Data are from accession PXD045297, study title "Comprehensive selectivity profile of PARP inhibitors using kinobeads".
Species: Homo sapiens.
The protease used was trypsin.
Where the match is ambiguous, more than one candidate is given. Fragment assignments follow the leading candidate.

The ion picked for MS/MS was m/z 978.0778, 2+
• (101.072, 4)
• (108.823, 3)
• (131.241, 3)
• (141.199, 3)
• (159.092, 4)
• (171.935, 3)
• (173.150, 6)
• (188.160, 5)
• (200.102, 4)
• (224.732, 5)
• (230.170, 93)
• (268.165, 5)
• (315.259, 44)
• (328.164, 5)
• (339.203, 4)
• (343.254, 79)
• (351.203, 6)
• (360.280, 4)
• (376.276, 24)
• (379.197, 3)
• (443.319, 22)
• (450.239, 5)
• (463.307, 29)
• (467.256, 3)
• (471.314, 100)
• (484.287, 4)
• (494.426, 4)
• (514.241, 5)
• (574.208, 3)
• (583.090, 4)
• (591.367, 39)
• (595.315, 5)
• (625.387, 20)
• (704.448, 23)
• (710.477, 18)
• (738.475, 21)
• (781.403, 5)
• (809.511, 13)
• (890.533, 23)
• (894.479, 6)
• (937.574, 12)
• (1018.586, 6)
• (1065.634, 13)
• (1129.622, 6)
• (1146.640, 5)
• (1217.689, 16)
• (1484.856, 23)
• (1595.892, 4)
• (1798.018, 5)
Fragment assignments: y1 = 376.276, y2 = 463.307, y3 = 591.367, y4 = 704.448, y5 = 890.533, y6 = 1018.586, y7 = 1146.640, y8 = 1217.689, y11 = 1484.856, b1 = 343.254, b2 = 471.314, b4 = 625.387, b5 = 738.475, b6 = 809.511, b7 = 937.574, b8 = 1065.634, y7-NH3 = 1129.622, y12-NH3 = 1595.892, a1 = 315.259, a2 = 443.319, a5 = 710.477, int(AQ) = 200.102, int(PGI) = 268.165, int(AQQ) = 328.164, int(PGIA) = 339.203, int(AQQW) = 514.241, imm Q = 101.072, imm W = 159.092, tag ion = 230.170
Putative IDs:
#1 (+229.16)-LQPGIAQQWIQSK(+229.16) (prob. 0.99)
Mods: a TMT 6/10/11-plex tag on the N-terminus and a TMT 6/10/11-plex tag on K13
Monoisotopic mass: 1954.1406 Da
Matched intensity: 89%
Bonds covered: 11 of 12
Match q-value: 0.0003
Protein match: Receptor-interacting serine/threonine-protein kinase 2 (RIPK2, O43353)
Taxon: Homo sapiens